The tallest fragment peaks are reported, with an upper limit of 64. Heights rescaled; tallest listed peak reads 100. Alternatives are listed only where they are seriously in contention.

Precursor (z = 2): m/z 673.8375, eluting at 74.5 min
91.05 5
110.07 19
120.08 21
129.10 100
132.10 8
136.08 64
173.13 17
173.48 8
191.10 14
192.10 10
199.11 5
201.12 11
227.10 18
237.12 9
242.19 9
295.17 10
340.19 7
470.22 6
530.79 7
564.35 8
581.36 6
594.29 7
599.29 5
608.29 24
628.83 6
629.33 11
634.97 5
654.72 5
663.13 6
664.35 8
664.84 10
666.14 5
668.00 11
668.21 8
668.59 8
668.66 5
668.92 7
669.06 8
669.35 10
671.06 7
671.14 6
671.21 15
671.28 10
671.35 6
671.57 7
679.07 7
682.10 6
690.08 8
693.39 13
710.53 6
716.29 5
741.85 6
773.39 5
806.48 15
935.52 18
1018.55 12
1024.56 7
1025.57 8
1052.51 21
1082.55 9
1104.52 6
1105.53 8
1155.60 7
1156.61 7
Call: YTM[Oxidation]ELERLYL (confidence 99%)
Modifications: oxidation on M3
Calculated mass: 1345.6588 Da
Mass error: +1.2 ppm
Explained intensity: 30%
Cleavages seen: 8 of 9
Species: Homo sapiens
Neutral mass: 1345.660 Da
Peak identities: 132.10 -> y1, 136.08 -> immonium Y, 237.12 -> a2, 295.17 -> y2, 470.22 -> b7^2, 564.35 -> y4, 599.29 -> b9-H2O^2, 608.29 -> b9^2, 693.39 -> y5, 806.48 -> y6, 935.52 -> y7, 1018.55 -> y8-CH4SO, 1052.51 -> b8, 1082.55 -> y8

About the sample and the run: The sample was obtained from Homo sapiens. Recorded for this sample: run type: fraction series; strain: SK-N-MC expressing HLA-A*02:01; material: cells; health: Ewing sarcoma; treatment: interferon gamma; dose: 100 IU/mL; time: 24 h; extract: HLA class I peptides (bb7.2 immunoprecipitation); fraction: 3. Data were acquired on peptides that had not been treated with a protease. Spectra from Orbitrap Fusion, fragmentation method HCD.